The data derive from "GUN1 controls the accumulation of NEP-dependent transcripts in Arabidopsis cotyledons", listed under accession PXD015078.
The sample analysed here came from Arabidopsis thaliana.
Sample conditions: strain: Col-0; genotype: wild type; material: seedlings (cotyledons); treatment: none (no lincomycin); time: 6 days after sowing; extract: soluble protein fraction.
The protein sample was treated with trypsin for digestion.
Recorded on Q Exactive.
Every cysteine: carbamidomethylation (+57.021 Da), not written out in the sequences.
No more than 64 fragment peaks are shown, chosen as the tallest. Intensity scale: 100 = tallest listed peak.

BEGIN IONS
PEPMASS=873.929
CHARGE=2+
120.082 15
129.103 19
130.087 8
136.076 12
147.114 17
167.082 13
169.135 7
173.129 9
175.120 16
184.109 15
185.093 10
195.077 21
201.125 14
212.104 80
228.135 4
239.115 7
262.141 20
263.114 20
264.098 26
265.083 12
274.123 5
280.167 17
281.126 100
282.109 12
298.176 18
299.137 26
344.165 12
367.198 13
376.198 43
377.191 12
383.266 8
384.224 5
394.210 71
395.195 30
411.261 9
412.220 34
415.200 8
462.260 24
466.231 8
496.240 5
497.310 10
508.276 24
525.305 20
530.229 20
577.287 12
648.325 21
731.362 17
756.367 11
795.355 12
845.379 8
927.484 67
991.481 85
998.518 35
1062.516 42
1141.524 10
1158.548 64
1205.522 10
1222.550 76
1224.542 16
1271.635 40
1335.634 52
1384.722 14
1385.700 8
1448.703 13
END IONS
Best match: NPSLICAPVM(ox)ADSIDK
Confidence: 0.99
Elemental formula: C73H123N19O26S2; Calculated mass: 1745.8328 Da; Cleavages seen: 12 of 15; Measured neutral mass: 1745.843 Da; Stretches of unproven order: N1-P2, P8-V9, S13-I14
Fragment matches: 147.114 is y1+ | 262.141 is y2+ | 462.260 is y4+ | 577.287 is y5+ | 648.325 is y6+ | 795.355 is y7+ | 991.481 is y9+ | 496.240 is y9++ | 1062.516 is y10+ | 1222.550 is y11+ | 1335.634 is y12+ | 1448.703 is y13+ | 212.104 is b2+ | 299.137 is b3+ | 412.220 is b4+ | 525.305 is b5+ | 756.367 is b7+ | 129.103 is y1-H2O+ | 130.087 is y1-NH3+ | 731.362 is y7-CH4SO+ | 927.484 is y9-CH4SO+ | 998.518 is y10-CH4SO+ | 1158.548 is y11-CH4SO+ | 1205.522 is y11-NH3+ | 1271.635 is y12-CH4SO+ | 1384.722 is y13-CH4SO+ | 195.077 is b2-NH3+ | 281.126 is b3-H2O+ | 282.109 is b3-NH3+ | 394.210 is b4-H2O+ | 395.195 is b4-NH3+ | 508.276 is b5-NH3+ | 184.109 is a2+ | 384.224 is a4+ | 497.310 is a5+ | 167.082 is internal PS-H2O | 173.129 is internal SL-CO | 185.093 is internal PS | 201.125 is internal SL | 274.123 is internal IC | 280.167 is internal PSL-H2O | 298.176 is internal PSL | 344.165 is internal PVM(ox) | 411.261 is internal PSLI | 415.200 is internal APVM(ox) | 530.229 is internal PVM(ox)AD